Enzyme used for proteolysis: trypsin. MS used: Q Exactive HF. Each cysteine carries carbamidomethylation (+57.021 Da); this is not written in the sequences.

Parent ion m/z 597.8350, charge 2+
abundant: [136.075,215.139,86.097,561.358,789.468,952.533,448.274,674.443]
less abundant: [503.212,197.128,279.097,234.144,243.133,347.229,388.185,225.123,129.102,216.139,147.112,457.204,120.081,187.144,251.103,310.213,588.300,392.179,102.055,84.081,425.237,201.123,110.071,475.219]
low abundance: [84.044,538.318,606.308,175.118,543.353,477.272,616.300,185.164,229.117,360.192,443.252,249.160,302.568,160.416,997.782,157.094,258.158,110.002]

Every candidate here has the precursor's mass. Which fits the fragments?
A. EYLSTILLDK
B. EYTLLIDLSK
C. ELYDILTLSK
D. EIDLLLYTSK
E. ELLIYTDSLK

Answer: C (ELYDILTLSK). The number of matched b and y ions is 2 for A, 3 for B, 9 for C, 4 for D and 4 for E.

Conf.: 99%
Peak annotations:
147.112 → y1
234.144 → y2
347.229 → y3
448.274 → y4
561.358 → y5
674.443 → y6
789.468 → y7
952.533 → y8
243.133 → b2
129.102 → y1-H2O
543.353 → y5-H2O
225.123 → b2-H2O
388.185 → b3-H2O
503.212 → b4-H2O
616.300 → b5-H2O
102.055 → a1
215.139 → a2
201.123 → LS internal
229.117 → DI internal
251.103 → YD-CO internal
279.097 → YD internal
392.179 → LYD internal
443.252 → DILT internal
84.044 → E-H2O immonium
84.081 → K-NH3 immonium
86.097 → L/I immonium
136.075 → Y immonium
216.139 → a2 M+1